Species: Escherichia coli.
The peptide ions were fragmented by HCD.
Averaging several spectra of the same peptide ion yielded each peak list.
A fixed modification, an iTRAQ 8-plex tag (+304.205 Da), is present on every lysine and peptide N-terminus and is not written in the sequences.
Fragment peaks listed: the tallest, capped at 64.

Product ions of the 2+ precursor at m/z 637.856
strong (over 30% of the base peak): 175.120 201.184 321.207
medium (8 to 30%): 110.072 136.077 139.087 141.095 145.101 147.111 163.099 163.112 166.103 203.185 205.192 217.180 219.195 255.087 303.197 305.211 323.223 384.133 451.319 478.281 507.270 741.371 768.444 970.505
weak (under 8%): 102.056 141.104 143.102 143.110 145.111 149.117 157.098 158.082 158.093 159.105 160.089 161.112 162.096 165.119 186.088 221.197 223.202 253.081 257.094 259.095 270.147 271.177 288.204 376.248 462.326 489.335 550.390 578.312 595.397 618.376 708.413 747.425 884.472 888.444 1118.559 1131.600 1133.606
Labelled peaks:
- 175.120: y1 +R
- 288.204: y2 +L
- 768.444: y6
- 507.270: b2 +SD
- 578.312: b3 +A
- 741.371: b4 +Y
- 888.444: b5 +F
- 158.093: y1-NH3
- 271.177: y2-NH3
- 136.077: Y immonium
- 305.211: whole tag
Call: SDAYFVLR - 99%
Calculated monoisotopic mass: 1273.6973 Da | Explained intensity: 17% | Backbone bonds with an ion: 6 of 7 | Protein: DNA topoisomerase 1 (topA, P06612) | Residues: 766-773 | Residues whose order the peaks leave open: S1-D2